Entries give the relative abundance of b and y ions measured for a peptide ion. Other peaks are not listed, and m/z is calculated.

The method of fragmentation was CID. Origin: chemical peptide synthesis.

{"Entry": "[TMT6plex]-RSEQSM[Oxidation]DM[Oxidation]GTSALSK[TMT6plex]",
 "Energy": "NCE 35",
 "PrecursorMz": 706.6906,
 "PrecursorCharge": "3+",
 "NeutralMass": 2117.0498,
 "peaks": [[376.276, 14, "y1"], [463.308, 71, "y2"], [540.253, 100, "b7²⁺"], [576.392, 43, "y3"], [577.800, 14, "y9²⁺"], [647.429, 29, "y4"], [692.805, 29, "b10²⁺"], [694.834, 29, "y11²⁺"], [734.461, 29, "y5"], [736.321, 14, "b11²⁺"], [771.840, 29, "b12²⁺"], [828.382, 29, "b13²⁺"], [1039.566, 43, "y8"]]}

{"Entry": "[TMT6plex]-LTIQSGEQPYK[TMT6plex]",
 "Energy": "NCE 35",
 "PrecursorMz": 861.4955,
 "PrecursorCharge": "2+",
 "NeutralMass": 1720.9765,
 "peaks": [[343.254, 20, "b1"], [376.276, 35, "y1"], [444.302, 22, "b2"], [539.339, 14, "y2"], [557.386, 22, "b3"], [636.392, 100, "y3"], [685.445, 41, "b4"], [690.372, 3, "y10²⁺"], [764.450, 27, "y4"], [772.477, 20, "b5"], [829.498, 73, "b6"], [893.493, 5, "y5"], [950.514, 20, "y6"], [958.541, 51, "b7"], [1037.547, 52, "y7"], [1086.599, 70, "b8"], [1165.605, 30, "y8"], [1278.689, 17, "y9"], [1346.715, 14, "b10"], [1379.737, 26, "y10"]]}

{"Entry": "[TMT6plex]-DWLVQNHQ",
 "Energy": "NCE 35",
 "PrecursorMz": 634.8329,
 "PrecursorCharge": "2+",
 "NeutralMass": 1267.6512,
 "peaks": [[284.135, 13, "y2"], [345.197, 32, "b1"], [398.178, 11, "y3"], [462.738, 2, "y7²⁺"], [526.237, 7, "y4"], [531.276, 11, "b2"], [561.798, 100, "b7²⁺"], [625.305, 26, "y5"], [644.361, 25, "b3"], [738.389, 5, "y6"], [743.429, 52, "b4"], [871.488, 47, "b5"], [924.469, 14, "y7"], [985.530, 69, "b6"], [1122.589, 14, "b7"]]}

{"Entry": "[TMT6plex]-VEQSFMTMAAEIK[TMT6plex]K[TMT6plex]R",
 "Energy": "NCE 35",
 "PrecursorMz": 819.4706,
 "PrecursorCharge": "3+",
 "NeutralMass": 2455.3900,
 "peaks": [[329.239, 15, "b1"], [458.281, 27, "b2"], [501.863, 34, "y4²⁺"], [532.377, 5, "y2"], [566.384, 5, "y5²⁺"], [586.340, 15, "b3"], [601.903, 5, "y6²⁺"], [637.421, 12, "y7²⁺"], [673.372, 20, "b4"], [702.942, 12, "y8²⁺"], [753.466, 12, "y9²⁺"], [889.635, 10, "y3"], [892.520, 17, "y11²⁺"], [936.036, 37, "y12²⁺"], [951.481, 12, "b6"], [963.017, 10, "b13²⁺"], [1000.065, 63, "y13²⁺"], [1002.719, 10, "y4"], [1052.528, 12, "b7"], [1064.587, 100, "y14²⁺"], [1131.761, 10, "y5"], [1141.646, 71, "b14²⁺"], [1183.569, 5, "b8"], [1202.798, 7, "y6"], [1254.606, 5, "b9"], [1273.836, 7, "y7"], [1325.643, 2, "b10"], [1404.876, 2, "y8"], [1454.686, 10, "b11"], [1505.924, 2, "y9"]]}

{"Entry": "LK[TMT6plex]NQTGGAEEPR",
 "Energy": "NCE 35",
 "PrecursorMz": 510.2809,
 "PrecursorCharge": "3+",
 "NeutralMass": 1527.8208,
 "peaks": [[175.119, 5, "y1"], [272.172, 38, "y2"], [293.200, 7, "b3²⁺"], [357.229, 40, "b4²⁺"], [358.172, 7, "y7²⁺"], [401.214, 14, "y3"], [407.753, 79, "b5²⁺"], [408.696, 14, "y8²⁺"], [436.264, 12, "b6²⁺"], [464.774, 10, "b7²⁺"], [471.349, 45, "b2"], [472.725, 24, "y9²⁺"], [500.293, 12, "b8²⁺"], [529.747, 5, "y10²⁺"], [530.257, 29, "y4"], [564.814, 10, "b9²⁺"], [585.392, 12, "b3"], [601.294, 14, "y5"], [629.335, 29, "b10²⁺"], [658.315, 29, "y6"], [713.451, 19, "b4"], [715.337, 100, "y7"], [816.385, 43, "y8"]]}

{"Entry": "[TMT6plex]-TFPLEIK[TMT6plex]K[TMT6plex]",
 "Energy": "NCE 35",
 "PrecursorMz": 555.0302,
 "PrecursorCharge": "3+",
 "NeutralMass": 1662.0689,
 "peaks": [[331.218, 16, "b1"], [367.270, 6, "y2²⁺"], [376.276, 16, "y1"], [423.812, 56, "y3²⁺"], [478.286, 25, "b2"], [488.334, 13, "y4²⁺"], [544.876, 4, "y5²⁺"], [575.339, 2, "b3"], [593.402, 100, "y6²⁺"], [644.407, 18, "b7²⁺"], [666.936, 63, "y7²⁺"], [688.423, 8, "b4"], [733.534, 7, "y2"], [817.466, 22, "b5"], [846.618, 4, "y3"], [930.550, 3, "b6"], [975.660, 3, "y4"], [1185.797, 2, "y6"]]}

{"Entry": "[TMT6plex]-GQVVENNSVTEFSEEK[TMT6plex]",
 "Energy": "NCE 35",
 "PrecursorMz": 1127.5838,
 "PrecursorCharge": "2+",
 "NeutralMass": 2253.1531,
 "peaks": [[376.276, 31, "y1"], [415.250, 44, "b2"], [505.318, 38, "y2"], [514.319, 59, "b3"], [613.387, 69, "b4"], [634.361, 15, "y3"], [721.393, 48, "y4"], [742.430, 70, "b5"], [856.473, 37, "b6"], [868.461, 94, "y5"], [870.928, 2, "y13²⁺"], [970.516, 47, "b7"], [997.504, 41, "y6"], [1057.548, 39, "b8"], [1098.552, 100, "y7"], [1156.616, 35, "b9"], [1197.620, 31, "y8"], [1257.664, 21, "b10"], [1284.652, 37, "y9"], [1386.706, 44, "b11"], [1398.695, 34, "y10"], [1512.738, 62, "y11"], [1533.775, 21, "b12"], [1620.807, 9, "b13"], [1641.781, 48, "y12"], [1740.849, 36, "y13"], [1749.849, 18, "b14"], [1839.917, 7, "y14"], [1878.892, 22, "b15"]]}

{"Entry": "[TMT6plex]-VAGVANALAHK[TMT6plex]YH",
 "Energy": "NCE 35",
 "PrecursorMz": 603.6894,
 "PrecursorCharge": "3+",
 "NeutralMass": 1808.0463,
 "peaks": [[319.140, 16, "y2"], [329.239, 8, "b1"], [338.703, 8, "y3²⁺"], [400.276, 3, "b2"], [407.232, 100, "y4²⁺"], [442.751, 18, "y5²⁺"], [457.297, 5, "b3"], [499.293, 18, "y6²⁺"], [534.811, 8, "y7²⁺"], [556.366, 34, "b4"], [567.335, 24, "b10²⁺"], [591.833, 11, "y8²⁺"], [627.403, 26, "b5"], [676.398, 42, "y3"], [676.885, 16, "y10²⁺"], [705.396, 5, "y11²⁺"], [741.446, 50, "b6"], [745.964, 82, "b11²⁺"], [812.483, 53, "b7"], [813.457, 90, "y4"], [827.496, 63, "b12²⁺"], [884.494, 37, "y5"], [925.567, 24, "b8"], [996.604, 42, "b9"], [997.578, 29, "y6"], [1133.663, 3, "b10"]]}

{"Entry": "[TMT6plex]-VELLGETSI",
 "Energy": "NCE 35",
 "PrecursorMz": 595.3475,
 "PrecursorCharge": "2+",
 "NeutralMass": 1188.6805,
 "peaks": [[219.134, 28, "y2"], [320.182, 39, "y3"], [458.281, 11, "b2"], [506.246, 39, "y5"], [571.365, 22, "b3"], [619.330, 11, "y6"], [684.449, 50, "b4"], [732.414, 6, "y7"], [741.471, 6, "b5"], [870.513, 100, "b6"], [971.561, 72, "b7"], [1058.593, 6, "b8"]]}

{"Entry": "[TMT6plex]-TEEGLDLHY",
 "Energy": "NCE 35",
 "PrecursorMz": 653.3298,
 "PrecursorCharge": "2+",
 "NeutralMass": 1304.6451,
 "peaks": [[319.140, 20, "y2"], [331.218, 2, "b1"], [359.182, 2, "y6²⁺"], [432.224, 30, "y3"], [460.260, 5, "b2"], [488.225, 2, "y8²⁺"], [547.251, 2, "y4"], [562.793, 91, "b8²⁺"], [589.303, 9, "b3"], [646.325, 3, "b4"], [717.357, 4, "y6"], [759.409, 6, "b5"], [846.399, 3, "y7"], [874.436, 99, "b6"], [987.520, 100, "b7"]]}

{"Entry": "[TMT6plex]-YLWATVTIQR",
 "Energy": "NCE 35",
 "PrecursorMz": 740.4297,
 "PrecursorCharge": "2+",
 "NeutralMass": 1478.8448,
 "peaks": [[303.178, 3, "y2"], [359.216, 4, "y6²⁺"], [393.234, 79, "b1"], [416.262, 4, "y3"], [487.775, 2, "y8²⁺"], [506.318, 64, "b2"], [517.309, 16, "y4"], [544.317, 6, "y9²⁺"], [616.378, 14, "y5"], [692.397, 52, "b3"], [717.425, 40, "y6"], [763.434, 33, "b4"], [788.462, 58, "y7"], [864.482, 25, "b5"], [963.550, 24, "b6"], [974.542, 100, "y8"], [1064.598, 23, "b7"], [1087.626, 73, "y9"], [1177.682, 4, "b8"], [1305.740, 16, "b9"]]}

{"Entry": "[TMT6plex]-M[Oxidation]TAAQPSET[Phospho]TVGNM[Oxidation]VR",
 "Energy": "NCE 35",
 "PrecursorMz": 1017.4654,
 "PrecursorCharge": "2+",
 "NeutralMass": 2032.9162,
 "peaks": [[377.206, 9, "b1"], [478.253, 4, "b2"], [487.212, 3, "y8²⁺"], [535.266, 3, "y4"], [549.290, 15, "b3"], [592.287, 36, "y5"], [595.250, 2, "y10²⁺"], [620.328, 25, "b4"], [643.776, 11, "y11²⁺"], [691.356, 46, "y6"], [743.324, 3, "y13²⁺"], [748.386, 100, "b5"], [792.403, 67, "y7"], [829.366, 13, "y15²⁺"], [845.439, 15, "b6"], [932.471, 18, "b7"], [973.417, 68, "y8"], [1061.513, 18, "b8"], [1102.460, 3, "y9"], [1189.492, 20, "y10"], [1242.527, 3, "b9"], [1286.545, 71, "y11"], [1343.575, 9, "b10"], [1414.603, 5, "y12"], [1442.644, 12, "b11"], [1485.640, 16, "y13"], [1499.665, 7, "b12"], [1556.677, 5, "y14"], [1613.708, 3, "b13"], [1657.725, 10, "y15"], [1760.743, 4, "b14"], [1859.812, 8, "b15"]]}